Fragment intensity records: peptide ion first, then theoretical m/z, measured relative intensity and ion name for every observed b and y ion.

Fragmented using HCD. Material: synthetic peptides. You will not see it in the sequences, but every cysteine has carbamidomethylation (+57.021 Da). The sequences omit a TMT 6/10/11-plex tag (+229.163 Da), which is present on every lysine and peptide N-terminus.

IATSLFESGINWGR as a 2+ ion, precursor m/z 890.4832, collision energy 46
175.119 64 y(1)
232.140 22 y(2)
343.254 100 b(1)
414.291 61 b(2)
418.220 24 y(3)
515.339 43 b(3)
532.263 15 y(4)
533.259 3 y(9)^2+
602.371 64 b(4)
645.347 6 y(5)
702.368 11 y(6)
715.455 49 b(5)
789.400 27 y(7)
862.524 16 b(6)
918.443 5 y(8)
991.566 10 b(7)
1065.511 6 y(9)
1078.598 5 b(8)
1135.620 5 b(9)
1178.595 3 y(10)
1265.627 3 y(11)
1366.675 2 y(12)
1437.712 4 y(13)
1605.847 1 b(13)

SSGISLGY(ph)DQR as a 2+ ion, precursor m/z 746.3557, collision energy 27
175.119 16 y(1)
303.178 100 y(2)
317.202 8 b(1)
404.234 5 b(2)
461.256 4 b(3)
574.340 13 b(4)
661.372 5 b(5)
718.256 5 y(5)
774.456 8 b(6)
831.340 2 y(6)
831.477 3 b(7)
918.372 9 y(7)
1074.507 3 b(8)
1088.477 4 y(9)
1175.509 4 y(10)
1189.534 41 b(9)
1317.593 6 b(10)

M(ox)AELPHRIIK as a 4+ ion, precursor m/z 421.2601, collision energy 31
299.206 1 y(5)^3+
331.557 17 y(6)^3+
376.276 5 y(1)
377.206 7 b(1)
379.776 4 y(4)^2+
448.243 16 b(2)
448.306 20 y(5)^2+
489.360 2 y(2)
496.832 100 y(6)^2+
553.374 9 y(7)^2+
577.285 25 b(3)
602.444 3 y(3)
617.895 1 y(8)^2+
690.369 4 b(4)

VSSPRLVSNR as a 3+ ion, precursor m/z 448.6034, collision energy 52
175.119 100 y(1)
238.135 8 y(4)^2+
289.162 10 y(2)
294.677 2 y(5)^2+
329.239 59 b(1)
376.194 33 y(3)
378.732 40 b(5)^2+
416.271 67 b(2)
475.262 20 y(4)
503.303 52 b(3)
588.346 24 y(5)

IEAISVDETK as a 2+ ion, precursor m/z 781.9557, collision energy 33
343.254 89 b(1)
376.276 56 y(1)
472.297 100 b(2)
477.323 56 y(2)
543.334 100 b(3)
606.366 83 y(3)
656.418 61 b(4)
721.393 33 y(4)
743.450 33 b(5)
820.461 17 y(5)
842.518 11 b(6)
907.493 56 y(6)
957.545 33 b(7)
1020.577 17 y(7)
1086.588 11 b(8)
1091.615 22 y(8)
1220.657 22 y(9)

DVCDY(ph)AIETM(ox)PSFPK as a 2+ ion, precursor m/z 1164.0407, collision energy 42
345.197 59 b(1)
376.276 22 y(1)
444.266 21 b(2)
473.328 100 y(2)
604.296 10 b(3)
620.397 10 y(3)
707.429 3 y(4)
719.323 55 b(4)
804.482 17 y(5)
962.353 20 b(5)
1033.390 22 b(6)
1146.474 11 b(7)
1275.517 5 b(8)

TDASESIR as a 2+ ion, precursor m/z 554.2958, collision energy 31
175.119 100 y(1)
288.203 7 y(2)
331.218 6 b(1)
375.235 76 y(3)
446.245 80 b(2)
517.282 11 b(3)
604.314 21 b(4)
662.347 97 y(6)
733.357 84 b(5)
777.374 19 y(7)
820.389 87 b(6)
933.473 36 b(7)

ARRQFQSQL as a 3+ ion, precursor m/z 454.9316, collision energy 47
132.102 48 y(1)
229.158 6 b(2)^2+
301.207 9 b(1)
307.208 28 b(3)^2+
371.238 9 b(4)^2+
444.772 100 b(5)^2+
457.308 11 b(2)
508.801 12 b(6)^2+
552.317 17 b(7)^2+

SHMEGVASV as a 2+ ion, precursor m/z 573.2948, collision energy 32
118.086 3 y(1)
205.118 15 y(2)
276.155 3 y(3)
317.202 1 b(1)
357.676 14 b(4)^2+
386.186 100 b(5)^2+
435.721 44 b(6)^2+
454.261 10 b(2)
471.239 30 b(7)^2+
514.755 9 b(8)^2+
561.288 5 y(6)
585.302 7 b(3)
714.344 7 b(4)
771.366 14 b(5)
870.434 12 b(6)
941.471 6 b(7)

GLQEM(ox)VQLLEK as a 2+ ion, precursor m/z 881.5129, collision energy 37
287.192 41 b(1)
376.276 100 y(1)
400.276 54 b(2)
505.318 59 y(2)
528.334 51 b(3)
618.402 53 y(3)
657.377 64 b(4)
731.486 36 y(4)
804.412 16 b(5)
859.545 35 y(5)
903.481 9 b(6)
958.613 19 y(6)
1031.539 11 b(7)
1105.649 2 y(7)
1144.623 6 b(8)
1234.691 2 y(8)
1257.707 3 b(9)
1386.750 3 b(10)